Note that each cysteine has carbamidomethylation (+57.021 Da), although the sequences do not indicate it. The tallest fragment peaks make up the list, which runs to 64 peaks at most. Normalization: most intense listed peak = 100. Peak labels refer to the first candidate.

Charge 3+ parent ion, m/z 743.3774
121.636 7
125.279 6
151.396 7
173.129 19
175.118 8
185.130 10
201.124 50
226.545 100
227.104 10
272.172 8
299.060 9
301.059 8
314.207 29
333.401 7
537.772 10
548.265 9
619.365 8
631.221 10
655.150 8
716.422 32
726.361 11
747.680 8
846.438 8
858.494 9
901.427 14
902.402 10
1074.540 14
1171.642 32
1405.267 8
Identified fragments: {"a2": 173.129, "y1": 175.118, "b2": 201.124, "internal PE": 227.104, "y2": 272.172, "b3": 314.207, "y5": 619.365, "internal PESSDD": 631.221, "y6": 716.422, "y8": 858.494, "y17²⁺": 901.427, "y11": 1171.642}
Possible sequences:
1. TVLLPESSDDPSEAAPPHLPR | probable
Mods: none; Molecular formula: C97H154N26O34; Explained intensity: 49%; Bond coverage: 9 of 20; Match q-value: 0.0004; Neutral mass: 2227.110 Da; Residues whose order the peaks leave open: T1-V2, P5-D10, P11-E13, P17-L19

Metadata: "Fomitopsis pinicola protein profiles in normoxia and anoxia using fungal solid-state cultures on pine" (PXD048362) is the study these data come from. The sample comes from Fomitopsis pinicola. Digestion: trypsin. Spectra from Orbitrap Exploris 480.